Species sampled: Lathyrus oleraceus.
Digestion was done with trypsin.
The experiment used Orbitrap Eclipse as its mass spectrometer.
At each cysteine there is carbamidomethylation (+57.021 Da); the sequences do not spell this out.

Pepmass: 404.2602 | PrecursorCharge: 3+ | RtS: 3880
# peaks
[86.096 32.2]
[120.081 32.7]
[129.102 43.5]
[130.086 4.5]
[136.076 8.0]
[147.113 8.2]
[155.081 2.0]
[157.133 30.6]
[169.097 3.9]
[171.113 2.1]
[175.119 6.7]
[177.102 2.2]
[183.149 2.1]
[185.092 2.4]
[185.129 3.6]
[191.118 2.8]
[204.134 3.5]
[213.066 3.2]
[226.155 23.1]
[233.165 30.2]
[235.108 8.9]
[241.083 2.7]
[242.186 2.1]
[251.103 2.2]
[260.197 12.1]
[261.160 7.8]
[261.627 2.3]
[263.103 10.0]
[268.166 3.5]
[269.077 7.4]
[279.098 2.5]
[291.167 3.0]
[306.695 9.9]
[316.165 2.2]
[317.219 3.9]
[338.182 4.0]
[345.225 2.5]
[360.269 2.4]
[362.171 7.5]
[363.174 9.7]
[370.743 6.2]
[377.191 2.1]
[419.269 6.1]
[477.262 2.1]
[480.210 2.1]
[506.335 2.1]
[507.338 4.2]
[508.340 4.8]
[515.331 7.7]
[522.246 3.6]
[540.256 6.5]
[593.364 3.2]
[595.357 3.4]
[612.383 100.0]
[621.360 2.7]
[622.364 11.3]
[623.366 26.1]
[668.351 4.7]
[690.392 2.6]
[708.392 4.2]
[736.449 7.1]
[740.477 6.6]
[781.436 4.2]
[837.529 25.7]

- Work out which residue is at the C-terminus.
  Arginine, symbol R.

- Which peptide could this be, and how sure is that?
  IFIPKPGIIGR (0.99)

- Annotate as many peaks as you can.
  175.119 y_1 +R
345.225 y_3 +IG
515.331 y_5 +GI
612.383 y_6 +P
306.695 y_6 2+
740.477 y_7 +K
370.743 y_7 2+
837.529 y_8 +P
419.269 y_8 2+
261.160 b_2 +IF
595.357 y_6-NH3
233.165 a_2
155.081 int(PG)
171.113 int(GI)
226.155 int(PK)
268.166 int(PGI)
86.096 immonium L/I
120.081 immonium F

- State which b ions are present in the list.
  b2.

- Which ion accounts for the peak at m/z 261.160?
  m/z: 261.160 | Ion: b_2 | Description: the first 2 residues (IF), charge 1+

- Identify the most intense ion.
  Peak at m/z 612.383, assigned y_6: the last 6 residues (PGIIGR), charge 1+.